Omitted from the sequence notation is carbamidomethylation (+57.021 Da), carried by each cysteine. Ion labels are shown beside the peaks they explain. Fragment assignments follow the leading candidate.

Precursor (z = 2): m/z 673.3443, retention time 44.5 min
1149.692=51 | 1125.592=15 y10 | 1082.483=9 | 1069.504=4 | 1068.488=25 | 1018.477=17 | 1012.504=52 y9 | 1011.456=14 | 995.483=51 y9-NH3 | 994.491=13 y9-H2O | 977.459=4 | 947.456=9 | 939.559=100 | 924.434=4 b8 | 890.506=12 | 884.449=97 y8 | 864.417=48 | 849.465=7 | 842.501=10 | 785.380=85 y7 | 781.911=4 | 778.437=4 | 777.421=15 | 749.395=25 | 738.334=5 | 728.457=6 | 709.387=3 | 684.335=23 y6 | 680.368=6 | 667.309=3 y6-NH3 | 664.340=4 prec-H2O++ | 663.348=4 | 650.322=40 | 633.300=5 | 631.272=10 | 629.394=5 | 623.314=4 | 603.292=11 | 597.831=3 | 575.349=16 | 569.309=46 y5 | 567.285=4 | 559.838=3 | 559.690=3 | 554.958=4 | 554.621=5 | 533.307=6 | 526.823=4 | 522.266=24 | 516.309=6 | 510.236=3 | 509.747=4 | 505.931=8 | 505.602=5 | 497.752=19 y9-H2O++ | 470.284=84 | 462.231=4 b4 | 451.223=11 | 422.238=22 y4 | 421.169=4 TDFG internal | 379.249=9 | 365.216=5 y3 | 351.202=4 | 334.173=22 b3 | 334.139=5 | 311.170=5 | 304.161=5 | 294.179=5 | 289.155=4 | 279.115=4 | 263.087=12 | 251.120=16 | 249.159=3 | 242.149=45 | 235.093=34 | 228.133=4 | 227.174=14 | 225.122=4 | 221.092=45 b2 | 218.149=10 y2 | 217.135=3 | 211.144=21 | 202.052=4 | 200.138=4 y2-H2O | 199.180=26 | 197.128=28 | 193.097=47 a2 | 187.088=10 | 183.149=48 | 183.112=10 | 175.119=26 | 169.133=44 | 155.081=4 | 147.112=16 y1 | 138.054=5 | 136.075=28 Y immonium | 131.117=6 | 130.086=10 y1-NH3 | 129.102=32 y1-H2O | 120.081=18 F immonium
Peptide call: GYIQVTDFGFAK - 50% / GYLQVTDFGFAK - 50%
Leucine and isoleucine cannot be told apart here.
Precursor neutral mass: 1344.674 Da

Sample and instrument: The sample under study is from Homo sapiens. Fragmentation method: HCD.